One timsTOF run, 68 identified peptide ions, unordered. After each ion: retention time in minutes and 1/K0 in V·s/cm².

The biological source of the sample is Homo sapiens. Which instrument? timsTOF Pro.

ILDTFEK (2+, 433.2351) RT 37.9 min; 1/K0 = 0.792
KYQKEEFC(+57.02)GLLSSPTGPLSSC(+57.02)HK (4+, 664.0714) RT 49.8 min; 1/K0 = 0.933
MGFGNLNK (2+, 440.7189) RT 36.3 min; 1/K0 = 0.790
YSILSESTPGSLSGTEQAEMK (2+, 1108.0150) RT 61.6 min; 1/K0 = 1.206
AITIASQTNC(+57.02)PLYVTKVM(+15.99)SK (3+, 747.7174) RT 66.9 min; 1/K0 = 0.983
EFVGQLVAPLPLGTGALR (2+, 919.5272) RT 91.1 min; 1/K0 = 1.121
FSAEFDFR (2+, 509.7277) RT 57.7 min; 1/K0 = 0.825
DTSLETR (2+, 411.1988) RT 15.2 min; 1/K0 = 0.764
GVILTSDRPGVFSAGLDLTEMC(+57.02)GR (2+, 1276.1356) RT 80.6 min; 1/K0 = 1.317
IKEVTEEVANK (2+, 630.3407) RT 23.2 min; 1/K0 = 0.918
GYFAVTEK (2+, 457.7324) RT 36.2 min; 1/K0 = 0.810
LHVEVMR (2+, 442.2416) RT 28.7 min; 1/K0 = 0.830
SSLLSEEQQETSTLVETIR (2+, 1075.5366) RT 81.7 min; 1/K0 = 1.218
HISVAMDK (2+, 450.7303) RT 19.8 min; 1/K0 = 0.812
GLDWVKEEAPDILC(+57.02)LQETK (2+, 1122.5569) RT 80.3 min; 1/K0 = 1.252
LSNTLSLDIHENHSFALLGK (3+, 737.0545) RT 67.5 min; 1/K0 = 0.975
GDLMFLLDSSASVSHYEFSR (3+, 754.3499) RT 87.7 min; 1/K0 = 0.926
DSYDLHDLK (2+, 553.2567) RT 36.3 min; 1/K0 = 0.895
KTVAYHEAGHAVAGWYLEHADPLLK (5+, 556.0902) RT 58.4 min; 1/K0 = 0.893
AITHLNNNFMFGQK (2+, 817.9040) RT 50.6 min; 1/K0 = 1.069
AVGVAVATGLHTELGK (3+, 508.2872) RT 49.8 min; 1/K0 = 0.854
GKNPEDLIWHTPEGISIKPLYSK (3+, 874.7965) RT 69.4 min; 1/K0 = 1.019
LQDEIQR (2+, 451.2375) RT 22.1 min; 1/K0 = 0.797
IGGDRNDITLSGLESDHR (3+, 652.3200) RT 43.2 min; 1/K0 = 0.918
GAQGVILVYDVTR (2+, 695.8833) RT 64.2 min; 1/K0 = 1.027
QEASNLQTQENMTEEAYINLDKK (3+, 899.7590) RT 56.3 min; 1/K0 = 1.072
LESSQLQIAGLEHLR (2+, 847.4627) RT 59.8 min; 1/K0 = 1.120
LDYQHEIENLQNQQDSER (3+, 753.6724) RT 51.5 min; 1/K0 = 0.887
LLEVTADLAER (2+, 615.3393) RT 57.6 min; 1/K0 = 0.928
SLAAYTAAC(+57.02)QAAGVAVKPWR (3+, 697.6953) RT 65.2 min; 1/K0 = 0.996
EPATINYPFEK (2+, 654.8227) RT 52.3 min; 1/K0 = 0.960
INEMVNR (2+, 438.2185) RT 21.2 min; 1/K0 = 0.776
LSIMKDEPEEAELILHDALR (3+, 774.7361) RT 82.3 min; 1/K0 = 1.047
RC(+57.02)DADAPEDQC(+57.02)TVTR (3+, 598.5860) RT 19.9 min; 1/K0 = 0.836
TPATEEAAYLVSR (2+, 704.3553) RT 50.5 min; 1/K0 = 0.980
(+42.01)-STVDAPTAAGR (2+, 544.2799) RT 20.7 min; 1/K0 = 0.881
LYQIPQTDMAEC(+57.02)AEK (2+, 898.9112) RT 52.8 min; 1/K0 = 1.101
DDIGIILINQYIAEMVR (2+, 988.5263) RT 111.2 min; 1/K0 = 1.170
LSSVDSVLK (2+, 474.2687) RT 41.7 min; 1/K0 = 0.826
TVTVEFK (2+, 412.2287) RT 34.9 min; 1/K0 = 0.762
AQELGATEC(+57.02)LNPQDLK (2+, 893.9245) RT 53.3 min; 1/K0 = 1.100
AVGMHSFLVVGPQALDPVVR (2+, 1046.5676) RT 80.5 min; 1/K0 = 1.227
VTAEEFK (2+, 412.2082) RT 24.1 min; 1/K0 = 0.763
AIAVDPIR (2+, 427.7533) RT 40.8 min; 1/K0 = 0.797
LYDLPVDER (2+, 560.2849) RT 51.1 min; 1/K0 = 0.891
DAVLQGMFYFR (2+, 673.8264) RT 84.5 min; 1/K0 = 0.947
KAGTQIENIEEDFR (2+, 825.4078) RT 49.9 min; 1/K0 = 1.059
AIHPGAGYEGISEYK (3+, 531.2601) RT 38.5 min; 1/K0 = 0.806
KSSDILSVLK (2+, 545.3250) RT 49.0 min; 1/K0 = 0.873
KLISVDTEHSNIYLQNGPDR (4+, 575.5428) RT 47.9 min; 1/K0 = 0.857
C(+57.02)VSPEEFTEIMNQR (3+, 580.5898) RT 68.8 min; 1/K0 = 0.885
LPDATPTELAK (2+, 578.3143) RT 42.4 min; 1/K0 = 0.899
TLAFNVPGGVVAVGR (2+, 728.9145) RT 72.3 min; 1/K0 = 1.017
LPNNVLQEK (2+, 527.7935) RT 35.7 min; 1/K0 = 0.856
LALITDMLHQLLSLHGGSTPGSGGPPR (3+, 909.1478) RT 102.2 min; 1/K0 = 1.073
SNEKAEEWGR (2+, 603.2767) RT 15.2 min; 1/K0 = 0.904
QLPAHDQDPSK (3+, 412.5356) RT 14.7 min; 1/K0 = 0.789
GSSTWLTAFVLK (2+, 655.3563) RT 86.4 min; 1/K0 = 0.951
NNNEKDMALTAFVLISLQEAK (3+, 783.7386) RT 94.4 min; 1/K0 = 0.939
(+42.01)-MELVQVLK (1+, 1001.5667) RT 93.7 min; 1/K0 = 1.309
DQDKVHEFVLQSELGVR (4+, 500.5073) RT 58.5 min; 1/K0 = 0.797
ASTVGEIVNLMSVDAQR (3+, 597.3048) RT 81.0 min; 1/K0 = 0.863
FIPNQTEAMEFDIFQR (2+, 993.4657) RT 84.8 min; 1/K0 = 1.158
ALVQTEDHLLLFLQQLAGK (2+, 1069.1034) RT 102.7 min; 1/K0 = 1.259
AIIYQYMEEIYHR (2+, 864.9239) RT 72.3 min; 1/K0 = 1.133
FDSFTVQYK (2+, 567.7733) RT 48.9 min; 1/K0 = 0.883
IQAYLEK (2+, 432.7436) RT 29.6 min; 1/K0 = 0.788
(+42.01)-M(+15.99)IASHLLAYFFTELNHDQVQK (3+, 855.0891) RT 108.4 min; 1/K0 = 1.064